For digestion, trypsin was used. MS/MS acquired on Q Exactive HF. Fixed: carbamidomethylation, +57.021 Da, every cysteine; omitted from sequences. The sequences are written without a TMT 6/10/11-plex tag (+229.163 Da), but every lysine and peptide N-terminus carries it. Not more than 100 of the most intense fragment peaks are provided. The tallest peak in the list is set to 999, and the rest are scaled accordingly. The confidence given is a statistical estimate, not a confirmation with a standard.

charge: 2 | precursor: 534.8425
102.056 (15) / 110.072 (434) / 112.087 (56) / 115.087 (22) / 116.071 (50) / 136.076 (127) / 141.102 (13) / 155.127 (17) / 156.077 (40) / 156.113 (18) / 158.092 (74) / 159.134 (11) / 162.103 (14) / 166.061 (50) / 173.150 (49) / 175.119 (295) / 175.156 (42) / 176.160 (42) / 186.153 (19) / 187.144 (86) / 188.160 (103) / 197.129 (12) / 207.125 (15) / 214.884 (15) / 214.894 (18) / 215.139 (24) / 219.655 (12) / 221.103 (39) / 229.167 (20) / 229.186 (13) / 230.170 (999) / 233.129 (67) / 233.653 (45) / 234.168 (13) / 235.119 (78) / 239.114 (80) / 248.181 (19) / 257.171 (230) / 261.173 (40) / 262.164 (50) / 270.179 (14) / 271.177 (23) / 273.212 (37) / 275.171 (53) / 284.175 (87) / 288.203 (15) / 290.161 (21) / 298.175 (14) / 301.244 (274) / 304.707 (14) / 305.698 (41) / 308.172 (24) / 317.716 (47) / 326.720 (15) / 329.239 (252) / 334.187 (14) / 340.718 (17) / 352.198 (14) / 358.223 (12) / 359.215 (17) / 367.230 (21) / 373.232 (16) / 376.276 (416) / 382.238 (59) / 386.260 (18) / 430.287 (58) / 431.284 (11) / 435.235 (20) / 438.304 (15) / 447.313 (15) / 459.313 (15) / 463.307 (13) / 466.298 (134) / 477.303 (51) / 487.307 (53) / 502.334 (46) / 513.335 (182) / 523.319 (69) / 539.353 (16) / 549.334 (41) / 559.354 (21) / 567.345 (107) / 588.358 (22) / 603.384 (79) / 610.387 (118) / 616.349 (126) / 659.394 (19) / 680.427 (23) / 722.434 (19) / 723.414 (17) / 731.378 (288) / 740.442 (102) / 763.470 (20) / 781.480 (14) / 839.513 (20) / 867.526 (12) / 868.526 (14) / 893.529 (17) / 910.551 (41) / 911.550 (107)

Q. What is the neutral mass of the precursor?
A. 1067.670 Da; that is (m/z − 1.00728) times 2.

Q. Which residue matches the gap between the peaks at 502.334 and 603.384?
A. For a gap of 101.050, the match is threonine (T), with residue mass 101.048.

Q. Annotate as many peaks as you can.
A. y1 +R at 175.119, y2 +L at 288.203, y4 +LT at 502.334, y5 +T at 603.384, y6 +H at 740.442, b1 +V at 329.239, b2 +H at 466.298, b3 +T at 567.345, b4 +L at 680.427, b4^2 at 340.718, b5 +T at 781.480, y1-NH3 at 158.092, y2-NH3 at 271.177, y6-H2O at 722.434, y6-NH3 at 723.414, b3-H2O at 549.334, b5-H2O at 763.470, b5-H2O^2 at 382.238, a1 at 301.244, a2 at 438.304, a3 at 539.353, HTL-H2O internal at 334.187, HTL internal at 352.198, imm H at 110.072, imm R-NH3 at 112.087, cleaved tag at 230.170

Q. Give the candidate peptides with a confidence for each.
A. VHTLTLR
Est. probability: 99%

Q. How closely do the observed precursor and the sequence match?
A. The expected m/z is 534.8400, making the error +4.7 ppm.

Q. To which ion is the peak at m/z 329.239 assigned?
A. The peak at m/z 329.239 belongs to b1, i.e. the first residue (V), charge 1+.

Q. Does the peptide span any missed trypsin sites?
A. No missed sites.

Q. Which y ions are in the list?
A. y1, y2, y4, y5 and y6.